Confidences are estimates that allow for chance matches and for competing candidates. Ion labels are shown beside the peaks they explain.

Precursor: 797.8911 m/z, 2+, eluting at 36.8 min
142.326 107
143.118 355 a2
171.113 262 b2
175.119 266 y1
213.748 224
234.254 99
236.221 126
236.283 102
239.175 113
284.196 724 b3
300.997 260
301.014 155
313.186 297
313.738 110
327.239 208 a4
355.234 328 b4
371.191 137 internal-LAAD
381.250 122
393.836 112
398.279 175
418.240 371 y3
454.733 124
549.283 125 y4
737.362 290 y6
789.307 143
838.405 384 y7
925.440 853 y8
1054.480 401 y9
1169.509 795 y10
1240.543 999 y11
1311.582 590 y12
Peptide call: GILAADESTSTMGK(cm)R
Confidence: moderate

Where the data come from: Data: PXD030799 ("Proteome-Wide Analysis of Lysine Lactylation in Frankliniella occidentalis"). Sampled organism(s): Frankliniella sp. BIOUG14947-G11. Survey of lysine lactylation across the proteome of the western flower thrips, a vector of plant viruses. Whole thrips proteins were digested and lactylated peptides were enriched with an anti-lactyllysine antibody; there are no experimental groups. Conditions of this sample: material: whole insect; extract: anti-lactyllysine immunoaffinity enrichment. Digestion of the proteins employed trypsin. The fragmentation method was HCD, and the measurements were made on Q Exactive HF.